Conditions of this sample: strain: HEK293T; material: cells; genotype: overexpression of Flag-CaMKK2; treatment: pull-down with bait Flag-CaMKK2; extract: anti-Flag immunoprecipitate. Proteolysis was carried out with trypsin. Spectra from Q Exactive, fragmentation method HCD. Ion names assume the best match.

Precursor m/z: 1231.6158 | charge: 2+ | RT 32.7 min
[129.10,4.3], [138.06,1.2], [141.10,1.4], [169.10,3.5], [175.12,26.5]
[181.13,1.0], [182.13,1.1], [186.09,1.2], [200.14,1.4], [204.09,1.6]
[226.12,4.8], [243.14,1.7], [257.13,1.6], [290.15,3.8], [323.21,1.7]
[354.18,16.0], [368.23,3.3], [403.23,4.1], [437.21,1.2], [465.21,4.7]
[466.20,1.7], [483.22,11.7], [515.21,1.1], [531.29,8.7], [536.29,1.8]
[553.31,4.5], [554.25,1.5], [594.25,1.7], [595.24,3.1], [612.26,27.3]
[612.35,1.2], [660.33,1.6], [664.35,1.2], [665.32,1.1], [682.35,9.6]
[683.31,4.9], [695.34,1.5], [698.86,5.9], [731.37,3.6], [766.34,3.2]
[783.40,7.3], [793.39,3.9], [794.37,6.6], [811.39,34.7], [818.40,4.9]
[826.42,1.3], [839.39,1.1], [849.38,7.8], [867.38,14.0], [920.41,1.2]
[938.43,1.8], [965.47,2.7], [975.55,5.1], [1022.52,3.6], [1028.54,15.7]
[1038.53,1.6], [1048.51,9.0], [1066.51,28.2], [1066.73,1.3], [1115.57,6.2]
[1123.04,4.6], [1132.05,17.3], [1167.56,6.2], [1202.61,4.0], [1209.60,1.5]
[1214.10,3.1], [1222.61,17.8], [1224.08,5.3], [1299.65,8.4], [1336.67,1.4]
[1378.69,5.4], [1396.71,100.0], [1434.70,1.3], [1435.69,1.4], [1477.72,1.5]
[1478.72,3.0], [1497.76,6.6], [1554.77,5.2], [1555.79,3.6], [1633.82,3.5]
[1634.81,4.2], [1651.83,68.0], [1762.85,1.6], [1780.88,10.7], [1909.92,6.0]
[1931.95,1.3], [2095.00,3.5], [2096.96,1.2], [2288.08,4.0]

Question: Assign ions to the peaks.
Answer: 175.12 y1; 290.15 y2; 403.23 y3; 531.29 y4; 660.33 y5; 731.37 y6; 818.40 y7; 1028.54 y9; 1115.57 y10; 1202.61 y11; 1299.65 y12; 1396.71 y13; 698.86 y13^2+; 1497.76 y14; 1554.77 y15; 1651.83 y16; 826.42 y16^2+; 1780.88 y17; 1909.92 y18; 2095.00 y20; 1132.05 y22^2+; 1167.56 y23^2+; 200.14 b2; 368.23 b4; 553.31 b6; 682.35 b7; 811.39 b8; 965.47 b10; 1066.51 b11; 1434.70 b15; 1931.95 b20; 2288.08 b23; 1378.69 y13-H2O; 1633.82 y16-H2O; 1634.81 y16-NH3; 1762.85 y17-H2O; 1123.04 y22-H2O^2+; 182.13 b2-H2O; 536.29 b6-NH3; 664.35 b7-H2O; 665.32 b7-NH3; 793.39 b8-H2O; 794.37 b8-NH3; 1048.51 b11-H2O; 783.40 a8; 1038.53 a11; 1222.61 prec-H2O^2+; 141.10 internal AP-CO; 169.10 internal AP; 186.09 internal GQ; 226.12 internal PAG; 257.13 internal AGQ; 354.18 internal PAGQ; 483.22 internal PAGQE; 612.26 internal PAGQEE

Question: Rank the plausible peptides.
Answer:
1. KAPAGQEEPGTPPSSPLSAEQLDR (99%)

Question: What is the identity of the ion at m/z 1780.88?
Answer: m/z 1780.88 represents y17, namely the last 17 residues (EPGTPPSSPLSAEQLDR), charge 1+.

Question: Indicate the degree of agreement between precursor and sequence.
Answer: The m/z calculates to 1231.6115, so the error is +3.5 ppm.

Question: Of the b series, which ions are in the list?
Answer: b2, b4, b6, b7, b8, b10, b11, b15, b20 and b23.